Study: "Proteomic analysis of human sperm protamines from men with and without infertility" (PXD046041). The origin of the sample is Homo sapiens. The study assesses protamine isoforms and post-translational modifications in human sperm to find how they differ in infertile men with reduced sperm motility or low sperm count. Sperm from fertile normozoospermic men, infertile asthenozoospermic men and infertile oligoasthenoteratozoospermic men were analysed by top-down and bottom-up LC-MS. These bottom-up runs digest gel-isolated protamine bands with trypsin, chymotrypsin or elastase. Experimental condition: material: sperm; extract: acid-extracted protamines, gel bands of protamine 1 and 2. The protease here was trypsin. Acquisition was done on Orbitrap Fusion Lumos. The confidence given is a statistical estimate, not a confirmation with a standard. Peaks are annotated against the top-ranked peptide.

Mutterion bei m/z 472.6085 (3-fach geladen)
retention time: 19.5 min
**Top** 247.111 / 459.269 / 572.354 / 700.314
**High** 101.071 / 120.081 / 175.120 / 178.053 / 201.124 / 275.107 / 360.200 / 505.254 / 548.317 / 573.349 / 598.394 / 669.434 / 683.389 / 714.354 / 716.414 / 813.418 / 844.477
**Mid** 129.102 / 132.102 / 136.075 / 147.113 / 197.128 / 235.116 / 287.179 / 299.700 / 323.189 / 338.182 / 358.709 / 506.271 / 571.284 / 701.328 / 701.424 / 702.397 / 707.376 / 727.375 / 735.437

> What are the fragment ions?
459.269 is y4, 572.354 is y5, 360.200 is y3, 844.477 is b8, 683.389 is y6-NH3, 716.414 is b7, 548.317 is b5, 101.071 is Q immonium, 175.120 is y1, 323.189 is b6 2+, 338.182 is internal HVT, 358.709 is b7 2+

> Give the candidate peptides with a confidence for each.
{"LPHVTPAQIVNAR": "very high"}

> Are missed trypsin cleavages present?
It has none.

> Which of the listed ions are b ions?
b5, b6, b7 and b8.

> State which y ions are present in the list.
y1, y3, y4 and y5.